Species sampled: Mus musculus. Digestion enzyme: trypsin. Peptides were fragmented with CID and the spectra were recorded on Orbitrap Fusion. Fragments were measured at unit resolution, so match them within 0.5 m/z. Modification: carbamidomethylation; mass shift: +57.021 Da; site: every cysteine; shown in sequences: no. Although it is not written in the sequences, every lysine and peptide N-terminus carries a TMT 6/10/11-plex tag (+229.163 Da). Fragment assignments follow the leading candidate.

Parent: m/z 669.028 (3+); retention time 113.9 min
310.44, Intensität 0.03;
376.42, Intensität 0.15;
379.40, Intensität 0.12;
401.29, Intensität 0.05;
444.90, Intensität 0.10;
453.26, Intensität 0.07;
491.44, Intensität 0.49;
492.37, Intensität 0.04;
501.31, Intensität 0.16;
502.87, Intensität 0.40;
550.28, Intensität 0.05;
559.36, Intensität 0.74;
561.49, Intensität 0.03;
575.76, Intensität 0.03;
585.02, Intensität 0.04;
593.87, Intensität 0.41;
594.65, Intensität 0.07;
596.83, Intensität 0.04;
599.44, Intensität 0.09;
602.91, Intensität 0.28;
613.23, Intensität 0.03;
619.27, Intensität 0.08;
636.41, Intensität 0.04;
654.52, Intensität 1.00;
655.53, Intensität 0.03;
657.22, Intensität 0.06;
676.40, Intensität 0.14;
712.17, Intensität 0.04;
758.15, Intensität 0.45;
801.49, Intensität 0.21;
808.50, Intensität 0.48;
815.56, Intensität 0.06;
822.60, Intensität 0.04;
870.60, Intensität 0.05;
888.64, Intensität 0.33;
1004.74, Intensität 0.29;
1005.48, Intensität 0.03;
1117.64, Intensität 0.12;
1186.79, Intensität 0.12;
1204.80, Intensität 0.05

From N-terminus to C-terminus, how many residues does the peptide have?
Residues: 13.

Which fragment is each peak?
376.42 -> y1; 491.44 -> y2; 654.52 -> y3; 801.49 -> y4; 401.29 -> y4++; 888.64 -> y5; 501.31 -> y6++; 599.44 -> y8++; 808.50 -> b5; 453.26 -> b6++; 1004.74 -> b7; 502.87 -> b7++; 1117.64 -> b8; 559.36 -> b8++; 1204.80 -> b9; 602.91 -> b9++; 676.40 -> b10++; 758.15 -> b11++; 815.56 -> b12++; 636.41 -> y3-H2O; 870.60 -> y5-H2O; 561.49 -> b3-NH3; 1186.79 -> b9-H2O; 593.87 -> b9-H2O++; 655.53 -> y3 iso1

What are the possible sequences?
YNATEPVISFYDK (confidence 99%)

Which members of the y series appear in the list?
y1, y2, y3, y4, y5, y6 and y8.

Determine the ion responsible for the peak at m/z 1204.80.
Peak m/z 1204.80 -> b9: the first 9 residues (YNATEPVIS), charge 1+.

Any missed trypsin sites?
None were missed.